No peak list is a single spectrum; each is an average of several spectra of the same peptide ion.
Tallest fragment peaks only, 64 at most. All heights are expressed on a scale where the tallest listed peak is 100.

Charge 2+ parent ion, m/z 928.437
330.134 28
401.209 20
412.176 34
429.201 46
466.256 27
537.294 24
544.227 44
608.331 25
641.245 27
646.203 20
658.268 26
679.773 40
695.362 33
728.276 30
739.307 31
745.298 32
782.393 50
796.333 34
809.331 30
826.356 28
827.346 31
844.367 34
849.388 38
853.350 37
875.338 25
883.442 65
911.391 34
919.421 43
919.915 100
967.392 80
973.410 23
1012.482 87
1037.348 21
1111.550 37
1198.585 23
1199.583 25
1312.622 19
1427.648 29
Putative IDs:
- SAGNVDNSVETSSAATAFK, probability 99%
Molecular formula: C76H122N22O32; Theoretical neutral mass: 1854.8595 Da; Matched intensity: 75%
Assignments: b4 at 330.13; a5 at 401.21; b5-NH3 at 412.18; b5 at 429.20; y4 at 466.26; y5 at 537.29; b6 at 544.23; y6 at 608.33; b7-NH3 at 641.25; b7 at 658.27; y7 at 695.36; b8-NH3 at 728.28; b8 at 745.30; y8 at 782.39; b9-H2O at 826.36; b9-NH3 at 827.35; b9 at 844.37; y17(2+) at 849.39; y9 at 883.44; prec-H2O(2+) at 919.42; prec-NH3(2+) at 919.92; b10 at 973.41; y10 at 1012.48; y11 at 1111.55; y12 at 1198.59; y12 isotope at 1199.58; y13 at 1312.62; y14 at 1427.65

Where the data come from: Species of origin: Zea mays. The technique used to fragment the peptides was CID.